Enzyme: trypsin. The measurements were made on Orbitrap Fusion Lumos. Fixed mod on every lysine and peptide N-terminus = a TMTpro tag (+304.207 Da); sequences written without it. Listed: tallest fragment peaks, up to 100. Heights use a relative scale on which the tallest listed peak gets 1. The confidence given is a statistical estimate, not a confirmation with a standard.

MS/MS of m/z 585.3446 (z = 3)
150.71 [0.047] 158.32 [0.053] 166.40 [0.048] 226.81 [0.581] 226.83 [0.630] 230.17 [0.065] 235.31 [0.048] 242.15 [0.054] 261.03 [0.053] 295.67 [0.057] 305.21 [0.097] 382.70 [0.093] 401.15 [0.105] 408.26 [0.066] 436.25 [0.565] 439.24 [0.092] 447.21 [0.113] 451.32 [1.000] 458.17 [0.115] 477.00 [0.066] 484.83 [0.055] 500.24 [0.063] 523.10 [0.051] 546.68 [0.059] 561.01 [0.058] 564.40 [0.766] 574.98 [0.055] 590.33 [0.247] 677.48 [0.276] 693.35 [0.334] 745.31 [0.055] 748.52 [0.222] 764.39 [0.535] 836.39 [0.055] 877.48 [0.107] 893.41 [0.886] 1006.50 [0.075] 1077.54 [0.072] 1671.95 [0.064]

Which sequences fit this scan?
1. MPGMDGLALLK (99%)

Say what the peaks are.
451.32 y1 | 564.40 y2 | 677.48 y3 | 748.52 y4 | 436.25 b1 | 590.33 b3 | 836.39 b5 | 893.41 b6 | 1006.50 b7 | 1077.54 b8 | 408.26 a1 | 242.15 internal GLA | 401.15 internal PGMD | 458.17 internal PGMDG | 305.21 tag ion